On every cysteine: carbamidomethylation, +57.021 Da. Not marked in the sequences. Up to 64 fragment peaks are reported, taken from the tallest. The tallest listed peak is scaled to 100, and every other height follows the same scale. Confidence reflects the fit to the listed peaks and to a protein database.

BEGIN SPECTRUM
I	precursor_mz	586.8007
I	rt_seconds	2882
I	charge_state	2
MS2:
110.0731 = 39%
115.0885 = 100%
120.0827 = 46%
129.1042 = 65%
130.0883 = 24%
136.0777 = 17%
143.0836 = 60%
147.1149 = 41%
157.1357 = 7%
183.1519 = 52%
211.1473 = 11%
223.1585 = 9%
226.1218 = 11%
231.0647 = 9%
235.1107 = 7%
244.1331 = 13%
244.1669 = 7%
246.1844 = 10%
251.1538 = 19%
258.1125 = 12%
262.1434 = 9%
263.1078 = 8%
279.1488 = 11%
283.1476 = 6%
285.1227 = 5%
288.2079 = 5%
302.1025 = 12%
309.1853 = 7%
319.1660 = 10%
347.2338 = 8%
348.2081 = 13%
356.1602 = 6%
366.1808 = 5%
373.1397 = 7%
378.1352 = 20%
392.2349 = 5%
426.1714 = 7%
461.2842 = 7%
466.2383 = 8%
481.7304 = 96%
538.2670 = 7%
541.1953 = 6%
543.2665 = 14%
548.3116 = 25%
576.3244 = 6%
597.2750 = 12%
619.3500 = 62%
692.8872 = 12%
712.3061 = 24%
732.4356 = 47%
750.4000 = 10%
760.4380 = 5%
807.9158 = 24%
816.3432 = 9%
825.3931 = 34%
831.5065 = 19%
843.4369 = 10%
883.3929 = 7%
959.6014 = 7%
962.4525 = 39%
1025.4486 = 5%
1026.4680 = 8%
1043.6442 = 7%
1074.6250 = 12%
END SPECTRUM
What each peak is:
* 481.7304 = y(8)++
* 129.1042 = y(1)-H2O+
* 183.1519 = a(2)+
* 120.0827 = Imm-F
* 147.1149 = y(1)+
* 962.4525 = y(8)+
* 110.0731 = Imm-H
* 825.3931 = y(7)+
* 130.0883 = y(1)-NH3+
* 712.3061 = y(6)+
* 251.1538 = internal-IH
* 348.2081 = b(3)+
* 244.1331 = y(2)-H2O+
* 597.2750 = y(5)+
* 211.1473 = b(2)+
* 319.1660 = y(3)+
* 262.1434 = y(2)+
* 223.1585 = internal-IH-CO
* 466.2383 = y(4)+
* 576.3244 = b(5)+
* 366.1808 = internal-HLD
Proposed peptide: PIHLDMFGDK (confident, 99%)
Chemical formula: C53H81N13O15S
Monoisotopic mass: 1171.5696 Da
Precursor mass error: +14.7 ppm
Intensity explained: 47%
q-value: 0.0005
Precursor neutral mass: 1171.587 Da
Order not fixed by the main ion series: P1-I2

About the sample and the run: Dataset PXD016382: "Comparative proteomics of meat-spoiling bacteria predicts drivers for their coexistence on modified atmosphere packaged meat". Experimental condition: material: bacterial cells; medium: meat simulation medium; time: exponential growth phase. enzyme=trypsin. The measurements used Q Exactive HF-X as the mass spectrometer and HCD for fragmentation.